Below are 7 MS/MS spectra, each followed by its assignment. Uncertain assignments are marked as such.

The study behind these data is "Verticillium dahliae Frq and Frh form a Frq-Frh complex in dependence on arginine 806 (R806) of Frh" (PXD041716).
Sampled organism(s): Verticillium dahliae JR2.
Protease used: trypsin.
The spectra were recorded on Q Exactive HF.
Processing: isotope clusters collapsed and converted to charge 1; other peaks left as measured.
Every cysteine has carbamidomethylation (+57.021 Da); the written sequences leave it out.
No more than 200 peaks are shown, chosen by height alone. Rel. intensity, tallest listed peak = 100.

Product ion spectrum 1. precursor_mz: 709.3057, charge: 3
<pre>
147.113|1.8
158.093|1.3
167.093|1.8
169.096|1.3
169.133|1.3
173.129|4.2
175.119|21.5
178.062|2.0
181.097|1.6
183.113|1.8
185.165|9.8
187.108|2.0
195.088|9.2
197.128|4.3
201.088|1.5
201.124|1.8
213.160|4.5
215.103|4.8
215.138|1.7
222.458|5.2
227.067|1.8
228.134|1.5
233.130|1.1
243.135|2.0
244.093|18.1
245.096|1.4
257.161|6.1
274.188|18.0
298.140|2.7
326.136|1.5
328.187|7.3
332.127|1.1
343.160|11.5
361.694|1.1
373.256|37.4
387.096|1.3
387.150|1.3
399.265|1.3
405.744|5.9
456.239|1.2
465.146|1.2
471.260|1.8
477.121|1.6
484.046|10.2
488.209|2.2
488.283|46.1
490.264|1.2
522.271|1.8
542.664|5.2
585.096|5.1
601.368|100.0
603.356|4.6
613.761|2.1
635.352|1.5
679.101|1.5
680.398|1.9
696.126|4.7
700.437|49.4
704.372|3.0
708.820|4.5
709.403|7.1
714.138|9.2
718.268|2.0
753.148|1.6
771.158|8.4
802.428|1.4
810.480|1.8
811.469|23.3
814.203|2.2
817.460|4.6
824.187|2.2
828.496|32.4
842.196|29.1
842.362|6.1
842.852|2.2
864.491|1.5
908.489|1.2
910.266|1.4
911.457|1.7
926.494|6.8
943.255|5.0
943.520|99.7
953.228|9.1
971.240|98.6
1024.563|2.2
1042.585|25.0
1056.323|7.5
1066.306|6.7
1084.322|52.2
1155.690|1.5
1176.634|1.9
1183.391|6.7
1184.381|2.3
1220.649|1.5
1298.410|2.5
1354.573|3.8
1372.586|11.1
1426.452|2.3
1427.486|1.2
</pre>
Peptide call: no confident match

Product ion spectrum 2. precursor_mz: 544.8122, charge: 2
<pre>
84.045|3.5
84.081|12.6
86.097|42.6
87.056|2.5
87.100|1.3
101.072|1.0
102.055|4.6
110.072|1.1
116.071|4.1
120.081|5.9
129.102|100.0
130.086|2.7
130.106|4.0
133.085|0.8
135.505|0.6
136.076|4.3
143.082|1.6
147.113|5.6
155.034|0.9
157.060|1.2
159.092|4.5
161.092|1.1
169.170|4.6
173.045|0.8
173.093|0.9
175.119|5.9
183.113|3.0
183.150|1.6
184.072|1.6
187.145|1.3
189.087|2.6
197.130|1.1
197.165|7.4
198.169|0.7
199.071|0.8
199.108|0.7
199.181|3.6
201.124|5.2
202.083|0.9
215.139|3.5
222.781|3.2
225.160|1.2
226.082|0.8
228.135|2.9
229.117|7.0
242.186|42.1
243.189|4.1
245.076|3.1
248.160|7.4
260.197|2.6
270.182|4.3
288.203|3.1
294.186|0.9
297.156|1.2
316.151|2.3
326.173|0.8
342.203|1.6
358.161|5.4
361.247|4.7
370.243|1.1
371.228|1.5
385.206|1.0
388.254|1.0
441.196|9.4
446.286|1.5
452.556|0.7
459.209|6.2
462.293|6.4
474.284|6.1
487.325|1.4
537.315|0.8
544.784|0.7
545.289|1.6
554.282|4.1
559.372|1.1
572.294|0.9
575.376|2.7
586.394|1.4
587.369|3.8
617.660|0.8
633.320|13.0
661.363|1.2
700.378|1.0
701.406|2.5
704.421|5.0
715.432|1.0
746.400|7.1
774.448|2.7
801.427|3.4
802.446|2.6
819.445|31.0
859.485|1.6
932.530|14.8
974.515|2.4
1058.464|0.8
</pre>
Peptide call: no confident match

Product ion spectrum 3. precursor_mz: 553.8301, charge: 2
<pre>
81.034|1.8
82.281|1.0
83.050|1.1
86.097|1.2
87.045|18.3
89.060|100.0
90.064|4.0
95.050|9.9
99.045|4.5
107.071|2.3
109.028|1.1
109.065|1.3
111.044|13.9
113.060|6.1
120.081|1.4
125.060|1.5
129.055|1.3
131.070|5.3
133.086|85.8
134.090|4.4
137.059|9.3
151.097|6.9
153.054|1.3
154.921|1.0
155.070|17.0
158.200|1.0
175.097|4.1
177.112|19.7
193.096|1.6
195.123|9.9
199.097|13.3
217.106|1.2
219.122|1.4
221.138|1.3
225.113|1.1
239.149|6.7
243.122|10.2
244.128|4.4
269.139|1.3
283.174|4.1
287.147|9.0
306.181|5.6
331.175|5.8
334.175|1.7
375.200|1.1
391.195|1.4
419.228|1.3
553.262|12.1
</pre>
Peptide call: not identified

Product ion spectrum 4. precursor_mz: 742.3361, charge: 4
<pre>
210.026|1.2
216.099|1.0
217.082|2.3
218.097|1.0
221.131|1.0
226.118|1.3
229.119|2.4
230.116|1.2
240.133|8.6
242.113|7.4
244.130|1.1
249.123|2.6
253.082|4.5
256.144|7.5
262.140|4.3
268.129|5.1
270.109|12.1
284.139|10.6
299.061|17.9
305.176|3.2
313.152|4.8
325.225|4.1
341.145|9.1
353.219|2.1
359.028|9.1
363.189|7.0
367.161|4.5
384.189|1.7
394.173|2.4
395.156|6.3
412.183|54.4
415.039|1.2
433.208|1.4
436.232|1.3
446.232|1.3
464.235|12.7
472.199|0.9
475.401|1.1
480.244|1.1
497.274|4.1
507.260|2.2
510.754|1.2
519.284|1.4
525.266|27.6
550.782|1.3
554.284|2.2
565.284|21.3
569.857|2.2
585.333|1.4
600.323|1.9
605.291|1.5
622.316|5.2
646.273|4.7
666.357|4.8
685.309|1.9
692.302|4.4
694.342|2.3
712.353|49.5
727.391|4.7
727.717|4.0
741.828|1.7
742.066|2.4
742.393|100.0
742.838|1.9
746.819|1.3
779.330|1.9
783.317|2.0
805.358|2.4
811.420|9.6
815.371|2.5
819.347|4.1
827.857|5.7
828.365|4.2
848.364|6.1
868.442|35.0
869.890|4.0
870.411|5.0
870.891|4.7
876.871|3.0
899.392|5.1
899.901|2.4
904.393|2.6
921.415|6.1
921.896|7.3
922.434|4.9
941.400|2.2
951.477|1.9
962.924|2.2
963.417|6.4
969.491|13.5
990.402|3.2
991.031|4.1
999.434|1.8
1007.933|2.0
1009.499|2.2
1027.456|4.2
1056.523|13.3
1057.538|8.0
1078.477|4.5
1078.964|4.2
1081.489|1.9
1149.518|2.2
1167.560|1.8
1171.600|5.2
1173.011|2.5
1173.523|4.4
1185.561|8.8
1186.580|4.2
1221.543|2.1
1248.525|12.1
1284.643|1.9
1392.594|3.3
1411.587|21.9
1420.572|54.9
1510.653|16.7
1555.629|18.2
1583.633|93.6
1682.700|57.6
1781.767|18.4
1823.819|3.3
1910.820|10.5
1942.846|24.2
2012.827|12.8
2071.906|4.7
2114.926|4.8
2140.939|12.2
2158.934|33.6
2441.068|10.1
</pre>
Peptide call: unidentified

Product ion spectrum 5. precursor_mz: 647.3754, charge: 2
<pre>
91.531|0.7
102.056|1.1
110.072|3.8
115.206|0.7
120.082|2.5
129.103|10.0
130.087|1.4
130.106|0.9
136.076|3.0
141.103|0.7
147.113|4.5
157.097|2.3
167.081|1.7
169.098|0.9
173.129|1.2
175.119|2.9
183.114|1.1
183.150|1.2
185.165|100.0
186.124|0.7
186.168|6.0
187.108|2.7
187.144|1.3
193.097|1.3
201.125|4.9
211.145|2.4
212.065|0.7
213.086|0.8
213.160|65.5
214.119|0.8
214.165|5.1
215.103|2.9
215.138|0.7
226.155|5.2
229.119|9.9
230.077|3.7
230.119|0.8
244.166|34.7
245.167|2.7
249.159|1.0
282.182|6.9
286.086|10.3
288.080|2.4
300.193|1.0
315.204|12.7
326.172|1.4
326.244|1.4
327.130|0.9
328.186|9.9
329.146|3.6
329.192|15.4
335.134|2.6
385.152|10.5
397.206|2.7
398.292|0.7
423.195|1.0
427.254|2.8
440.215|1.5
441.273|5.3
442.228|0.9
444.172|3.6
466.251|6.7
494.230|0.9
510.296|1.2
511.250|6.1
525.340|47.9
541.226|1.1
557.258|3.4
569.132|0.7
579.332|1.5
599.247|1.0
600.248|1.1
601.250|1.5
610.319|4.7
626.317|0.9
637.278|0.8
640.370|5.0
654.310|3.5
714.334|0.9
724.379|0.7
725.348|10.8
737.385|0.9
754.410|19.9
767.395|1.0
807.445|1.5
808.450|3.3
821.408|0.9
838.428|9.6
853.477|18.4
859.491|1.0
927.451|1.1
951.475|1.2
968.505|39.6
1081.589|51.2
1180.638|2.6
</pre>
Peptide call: not identified

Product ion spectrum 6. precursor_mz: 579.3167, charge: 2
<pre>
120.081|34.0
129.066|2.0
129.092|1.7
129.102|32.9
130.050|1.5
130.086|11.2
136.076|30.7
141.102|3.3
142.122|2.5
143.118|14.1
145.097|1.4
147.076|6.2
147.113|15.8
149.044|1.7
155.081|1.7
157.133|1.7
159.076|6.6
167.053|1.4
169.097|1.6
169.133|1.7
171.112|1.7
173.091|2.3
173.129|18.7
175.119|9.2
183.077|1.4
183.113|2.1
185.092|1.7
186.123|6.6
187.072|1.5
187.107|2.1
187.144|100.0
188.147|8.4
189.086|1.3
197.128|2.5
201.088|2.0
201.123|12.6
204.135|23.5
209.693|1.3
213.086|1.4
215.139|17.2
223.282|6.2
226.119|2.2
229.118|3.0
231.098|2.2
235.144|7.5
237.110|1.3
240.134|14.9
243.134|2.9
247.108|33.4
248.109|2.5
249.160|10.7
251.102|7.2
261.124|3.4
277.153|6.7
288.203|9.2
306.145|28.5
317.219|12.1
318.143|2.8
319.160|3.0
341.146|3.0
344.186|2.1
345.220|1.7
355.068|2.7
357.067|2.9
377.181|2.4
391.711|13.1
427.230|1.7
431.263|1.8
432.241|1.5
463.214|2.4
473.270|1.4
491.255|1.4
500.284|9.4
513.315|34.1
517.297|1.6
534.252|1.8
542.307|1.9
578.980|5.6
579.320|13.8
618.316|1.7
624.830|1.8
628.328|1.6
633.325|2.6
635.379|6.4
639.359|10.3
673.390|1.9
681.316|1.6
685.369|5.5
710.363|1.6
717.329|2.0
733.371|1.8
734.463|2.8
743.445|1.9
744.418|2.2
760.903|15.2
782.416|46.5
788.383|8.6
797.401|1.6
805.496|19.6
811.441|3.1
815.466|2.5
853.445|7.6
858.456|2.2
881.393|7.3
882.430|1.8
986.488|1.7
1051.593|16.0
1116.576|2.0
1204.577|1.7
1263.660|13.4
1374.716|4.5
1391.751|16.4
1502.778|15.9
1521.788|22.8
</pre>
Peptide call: no confident match

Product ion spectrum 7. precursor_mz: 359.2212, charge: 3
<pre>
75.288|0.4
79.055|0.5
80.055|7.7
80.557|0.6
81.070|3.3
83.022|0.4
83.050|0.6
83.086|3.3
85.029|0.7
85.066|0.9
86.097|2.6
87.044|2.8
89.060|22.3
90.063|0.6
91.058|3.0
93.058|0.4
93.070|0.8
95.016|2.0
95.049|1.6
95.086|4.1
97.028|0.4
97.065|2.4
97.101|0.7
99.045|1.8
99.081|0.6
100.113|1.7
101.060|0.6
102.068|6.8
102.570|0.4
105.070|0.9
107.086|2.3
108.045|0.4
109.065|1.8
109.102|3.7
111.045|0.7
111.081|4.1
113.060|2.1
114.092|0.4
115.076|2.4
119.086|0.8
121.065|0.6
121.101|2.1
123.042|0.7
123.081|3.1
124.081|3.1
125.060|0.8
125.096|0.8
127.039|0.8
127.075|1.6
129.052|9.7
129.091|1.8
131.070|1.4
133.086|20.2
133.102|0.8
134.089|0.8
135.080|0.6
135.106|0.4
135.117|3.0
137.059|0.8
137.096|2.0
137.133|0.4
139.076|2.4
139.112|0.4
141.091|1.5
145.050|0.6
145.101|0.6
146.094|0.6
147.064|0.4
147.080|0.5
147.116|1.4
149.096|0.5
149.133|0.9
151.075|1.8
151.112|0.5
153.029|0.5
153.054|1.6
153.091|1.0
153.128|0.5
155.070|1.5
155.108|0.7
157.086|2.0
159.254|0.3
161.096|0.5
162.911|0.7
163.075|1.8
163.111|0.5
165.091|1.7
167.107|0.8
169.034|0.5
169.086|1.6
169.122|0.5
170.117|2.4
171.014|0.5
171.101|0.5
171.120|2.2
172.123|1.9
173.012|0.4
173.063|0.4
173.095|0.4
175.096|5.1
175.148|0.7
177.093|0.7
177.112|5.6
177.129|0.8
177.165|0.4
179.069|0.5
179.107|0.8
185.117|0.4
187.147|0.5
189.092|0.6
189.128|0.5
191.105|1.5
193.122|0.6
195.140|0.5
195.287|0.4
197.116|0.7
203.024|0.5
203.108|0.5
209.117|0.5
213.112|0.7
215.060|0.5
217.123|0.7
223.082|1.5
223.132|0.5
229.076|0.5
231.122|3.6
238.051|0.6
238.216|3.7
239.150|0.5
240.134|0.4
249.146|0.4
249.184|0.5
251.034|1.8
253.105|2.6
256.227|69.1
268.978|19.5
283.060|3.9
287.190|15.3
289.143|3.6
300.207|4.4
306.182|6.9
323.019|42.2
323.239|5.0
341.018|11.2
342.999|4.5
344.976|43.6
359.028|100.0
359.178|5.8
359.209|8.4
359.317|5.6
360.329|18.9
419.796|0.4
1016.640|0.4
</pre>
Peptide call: no reliable match